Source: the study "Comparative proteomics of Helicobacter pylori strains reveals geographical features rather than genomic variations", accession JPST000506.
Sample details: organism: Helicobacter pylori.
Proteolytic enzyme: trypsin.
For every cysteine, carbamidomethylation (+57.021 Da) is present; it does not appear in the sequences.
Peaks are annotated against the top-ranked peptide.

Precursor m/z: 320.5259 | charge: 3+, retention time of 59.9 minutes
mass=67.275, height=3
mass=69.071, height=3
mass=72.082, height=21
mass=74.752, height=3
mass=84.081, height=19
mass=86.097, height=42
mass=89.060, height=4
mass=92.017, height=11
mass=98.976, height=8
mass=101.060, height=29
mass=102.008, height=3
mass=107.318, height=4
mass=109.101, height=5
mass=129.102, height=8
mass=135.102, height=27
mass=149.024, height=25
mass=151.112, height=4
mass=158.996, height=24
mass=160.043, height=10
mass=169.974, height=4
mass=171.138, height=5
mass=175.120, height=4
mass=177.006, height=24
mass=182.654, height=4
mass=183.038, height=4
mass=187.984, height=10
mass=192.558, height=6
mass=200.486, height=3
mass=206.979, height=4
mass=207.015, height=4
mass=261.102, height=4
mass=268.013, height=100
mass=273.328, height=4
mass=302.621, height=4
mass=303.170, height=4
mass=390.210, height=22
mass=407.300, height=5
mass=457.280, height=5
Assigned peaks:
immonium V: 72.082
immonium K-17: 84.081
immonium L/I: 86.097
y1: 175.120
y3: 390.210
b5: 457.280
Candidates:
  KASAVITNR, 90%
Modified residues: none | Theoretical neutral mass: 958.5560 Da | Explained intensity: 24% | Source protein: Phosphoenolpyruvate synthase (ppsA, P56070) | Protein positions: 416-424 | Organism: Helicobacter pylori | Neutral mass: 958.556 Da | Order taken from the database: K1-V5, T7-N8